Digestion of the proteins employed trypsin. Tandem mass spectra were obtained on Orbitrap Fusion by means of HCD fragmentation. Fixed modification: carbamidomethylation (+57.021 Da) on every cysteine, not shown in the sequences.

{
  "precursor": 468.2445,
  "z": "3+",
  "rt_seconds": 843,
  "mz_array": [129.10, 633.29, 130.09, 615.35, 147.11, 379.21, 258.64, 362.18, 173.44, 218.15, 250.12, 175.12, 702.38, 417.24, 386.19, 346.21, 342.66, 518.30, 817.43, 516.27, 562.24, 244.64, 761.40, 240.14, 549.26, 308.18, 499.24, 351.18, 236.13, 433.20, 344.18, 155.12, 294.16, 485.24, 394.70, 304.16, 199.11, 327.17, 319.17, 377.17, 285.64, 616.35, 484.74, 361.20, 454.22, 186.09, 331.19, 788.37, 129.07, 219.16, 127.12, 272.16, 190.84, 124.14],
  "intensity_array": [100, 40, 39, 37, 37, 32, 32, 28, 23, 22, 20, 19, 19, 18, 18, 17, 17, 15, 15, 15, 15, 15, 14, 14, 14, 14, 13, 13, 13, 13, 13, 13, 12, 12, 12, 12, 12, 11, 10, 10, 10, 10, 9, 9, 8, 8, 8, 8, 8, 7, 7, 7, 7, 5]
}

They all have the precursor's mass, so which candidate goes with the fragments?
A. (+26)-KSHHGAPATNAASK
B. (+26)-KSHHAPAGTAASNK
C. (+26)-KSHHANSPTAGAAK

Candidate C: (+26)-KSHHANSPTAGAAK.

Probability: 0.90
What each peak is:
147.11,y1 +K
218.15,y2 +A
346.21,y4 +GA
417.24,y5 +A
518.30,y6 +T
615.35,y7 +P
308.18,y7^2
702.38,y8 +S
155.12,b1 +(+26)-K
379.21,b3 +SH
516.27,b4 +H
258.64,b4^2
294.16,b5^2 +A
351.18,b6^2 +N
788.37,b7 +S
394.70,b7^2
129.10,y1-H2O
130.09,y1-NH3
272.16,y3-NH3
361.20,b3-H2O
362.18,b3-NH3
499.24,b4-NH3
250.12,b4-NH3^2
285.64,b5-NH3^2
342.66,b6-NH3^2
386.19,b7-NH3^2
484.74,b9-H2O^2
485.24,b9-NH3^2
549.26,b11-NH3^2
127.12,a1
129.07,int(AG)
186.09,int(AN)
199.11,int(PT)